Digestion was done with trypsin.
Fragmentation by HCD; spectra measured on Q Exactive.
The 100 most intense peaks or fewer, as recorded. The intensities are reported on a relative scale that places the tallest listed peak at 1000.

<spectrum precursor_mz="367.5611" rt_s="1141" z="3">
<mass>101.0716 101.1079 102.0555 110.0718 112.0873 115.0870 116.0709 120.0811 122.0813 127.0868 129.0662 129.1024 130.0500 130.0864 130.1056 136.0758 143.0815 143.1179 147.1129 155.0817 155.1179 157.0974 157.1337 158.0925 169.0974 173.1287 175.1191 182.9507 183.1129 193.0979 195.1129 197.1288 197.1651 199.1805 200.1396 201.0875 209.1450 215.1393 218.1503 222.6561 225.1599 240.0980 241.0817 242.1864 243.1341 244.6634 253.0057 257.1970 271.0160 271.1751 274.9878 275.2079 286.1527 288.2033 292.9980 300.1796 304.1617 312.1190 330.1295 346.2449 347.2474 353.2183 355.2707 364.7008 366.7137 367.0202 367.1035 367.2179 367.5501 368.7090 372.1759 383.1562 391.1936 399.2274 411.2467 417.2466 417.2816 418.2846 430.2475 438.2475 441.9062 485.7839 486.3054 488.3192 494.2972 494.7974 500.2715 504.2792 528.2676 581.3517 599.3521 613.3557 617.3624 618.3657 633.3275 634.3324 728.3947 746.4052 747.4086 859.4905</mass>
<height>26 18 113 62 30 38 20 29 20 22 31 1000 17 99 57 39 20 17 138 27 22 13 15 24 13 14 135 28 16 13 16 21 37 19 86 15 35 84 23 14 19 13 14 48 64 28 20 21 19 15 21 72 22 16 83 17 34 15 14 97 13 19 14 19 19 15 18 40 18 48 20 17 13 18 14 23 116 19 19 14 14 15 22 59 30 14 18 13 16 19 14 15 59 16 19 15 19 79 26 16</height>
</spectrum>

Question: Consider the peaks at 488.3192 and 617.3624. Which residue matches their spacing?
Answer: The interval measures 129.0432 and matches glutamate (E), residue mass 129.0426.

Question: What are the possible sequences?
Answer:
1) LKIEEAAAKK 99%

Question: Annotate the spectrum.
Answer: 147.1129 y1; 275.2079 y2; 346.2449 y3; 417.2816 y4; 209.1450 y4++; 488.3192 y5; 244.6634 y5++; 617.3624 y6; 746.4052 y7; 859.4905 y8; 430.2475 y8++; 494.2972 y9++; 242.1864 b2; 355.2707 b3; 613.3557 b5; 129.1024 y1-H2O; 130.0864 y1-NH3; 257.1970 y2-H2O; 599.3521 y6-H2O; 300.1796 y6-H2O++; 728.3947 y7-H2O; 364.7008 y7-H2O++; 485.7839 y9-NH3++; 225.1599 b2-NH3; 271.1751 int AAK; 312.1190 int EEA-H2O; 330.1295 int EEA; 372.1759 int IEE; 500.2715 int KIEE; 101.1079 imm. K; 102.0555 imm. E; 130.1056 y1-H2O 13C; 347.2474 y3 13C; 418.2846 y4 13C; 494.7974 y9++ 13C; 618.3657 y6 13C; 747.4086 y7 13C